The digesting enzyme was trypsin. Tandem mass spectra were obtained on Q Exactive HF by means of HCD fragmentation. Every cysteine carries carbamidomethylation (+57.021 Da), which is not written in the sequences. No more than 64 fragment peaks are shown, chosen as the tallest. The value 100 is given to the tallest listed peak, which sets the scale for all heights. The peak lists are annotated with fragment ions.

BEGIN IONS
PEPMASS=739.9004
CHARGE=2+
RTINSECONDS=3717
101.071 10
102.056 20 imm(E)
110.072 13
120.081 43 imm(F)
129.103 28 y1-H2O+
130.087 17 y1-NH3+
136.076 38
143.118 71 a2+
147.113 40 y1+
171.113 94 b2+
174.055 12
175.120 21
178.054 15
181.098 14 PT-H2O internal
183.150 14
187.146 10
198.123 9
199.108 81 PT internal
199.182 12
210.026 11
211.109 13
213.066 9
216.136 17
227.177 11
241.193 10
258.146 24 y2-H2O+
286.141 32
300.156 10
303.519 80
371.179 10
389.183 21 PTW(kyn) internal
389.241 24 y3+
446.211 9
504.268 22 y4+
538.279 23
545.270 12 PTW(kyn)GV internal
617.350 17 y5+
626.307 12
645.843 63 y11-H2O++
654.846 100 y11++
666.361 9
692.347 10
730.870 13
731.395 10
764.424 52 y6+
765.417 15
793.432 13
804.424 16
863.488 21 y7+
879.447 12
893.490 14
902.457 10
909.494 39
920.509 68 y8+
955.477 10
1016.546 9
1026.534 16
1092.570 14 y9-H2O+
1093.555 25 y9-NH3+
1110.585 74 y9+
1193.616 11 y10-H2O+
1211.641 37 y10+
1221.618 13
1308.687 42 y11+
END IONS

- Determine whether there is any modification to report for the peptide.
  Yes, the peptide has oxidation to kynurenine on W5.

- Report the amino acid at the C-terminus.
  K, that is, lysine.

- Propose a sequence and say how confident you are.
  AVPTW(kyn)GVFLDLEK - 90%

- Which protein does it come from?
  Putative dehydrogenase (DFP98_10629, A0A3D9KE06, Cohnella phaseoli), residues 161 to 173; number of other genes with the same peptide: 1.

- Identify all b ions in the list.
  b2.

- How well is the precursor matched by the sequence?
  The error is +3.1 ppm, given a calculated m/z of 739.8981.

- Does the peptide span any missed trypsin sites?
  None present.